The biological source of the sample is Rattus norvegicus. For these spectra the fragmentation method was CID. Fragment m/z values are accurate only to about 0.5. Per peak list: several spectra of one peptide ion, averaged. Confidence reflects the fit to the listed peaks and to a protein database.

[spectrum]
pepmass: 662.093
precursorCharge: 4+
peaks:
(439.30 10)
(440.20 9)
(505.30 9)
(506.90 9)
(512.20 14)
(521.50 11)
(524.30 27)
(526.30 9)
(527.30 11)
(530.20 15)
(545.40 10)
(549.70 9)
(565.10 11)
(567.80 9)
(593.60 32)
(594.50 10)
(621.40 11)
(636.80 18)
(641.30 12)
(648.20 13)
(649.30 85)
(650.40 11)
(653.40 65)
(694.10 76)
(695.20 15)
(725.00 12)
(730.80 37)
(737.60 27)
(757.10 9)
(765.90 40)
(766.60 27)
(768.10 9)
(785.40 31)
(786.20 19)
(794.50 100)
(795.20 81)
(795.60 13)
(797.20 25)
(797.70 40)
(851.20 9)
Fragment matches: 545.40 [y5]; 593.60 [y14^2]; 636.80 [y15^2]; 694.10 [y17^2]; 737.60 [y18^2]; 765.90 [y19^2]; 794.50 [y20^2]; 851.20 [y21^2]; 439.30 [b4-H2O]; 526.30 [b5-H2O]; 730.80 [b16^2 or y26^3]
Candidates, best first: {"QQSLSKEGSIGGSGGSGGGGGGGLKPSITK": "90%"}
Cleavages seen: 8 of 29; Organism: Rattus norvegicus; Residues the ladder does not order: Q1-S9, G17-K25, P26-K30